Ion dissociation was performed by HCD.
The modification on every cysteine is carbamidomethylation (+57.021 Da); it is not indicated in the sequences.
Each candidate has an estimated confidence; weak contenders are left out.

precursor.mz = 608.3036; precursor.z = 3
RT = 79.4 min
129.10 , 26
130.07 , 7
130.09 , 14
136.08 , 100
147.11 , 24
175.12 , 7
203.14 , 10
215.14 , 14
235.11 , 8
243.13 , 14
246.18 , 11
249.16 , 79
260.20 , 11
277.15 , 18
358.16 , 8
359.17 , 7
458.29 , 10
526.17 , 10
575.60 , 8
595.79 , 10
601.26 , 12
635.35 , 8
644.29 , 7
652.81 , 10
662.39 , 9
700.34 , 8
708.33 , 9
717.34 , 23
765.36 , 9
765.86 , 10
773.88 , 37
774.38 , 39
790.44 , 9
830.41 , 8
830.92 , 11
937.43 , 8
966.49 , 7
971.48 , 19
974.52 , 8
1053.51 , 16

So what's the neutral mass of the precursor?
1821.889 Da [(m/z − 1.00728) × 3].

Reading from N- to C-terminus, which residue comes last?
K, that is, lysine.

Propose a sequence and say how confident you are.
YLIENHSNTSFEQLK
ID confidence: 99%

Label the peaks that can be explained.
136.08 = immonium Y, 249.16 = a2, 774.38 = y13(2+) iso1, 773.88 = y13(2+), 129.10 = y1-H2O, 147.11 = y1, 717.34 = y12(2+), 277.15 = b2, 1053.51 = y9, 130.09 = y1-NH3, 215.14 = IE-CO internal, 243.13 = IE internal, 260.20 = y2, 830.92 = y14(2+) iso1, 652.81 = y11(2+), 595.79 = y10(2+), 765.86 = y13-NH3(2+) iso1, 708.33 = y12-H2O(2+), 765.36 = y13-NH3(2+), 830.41 = y14(2+), 235.11 = SF internal, 644.29 = y11-NH3(2+), 966.49 = y8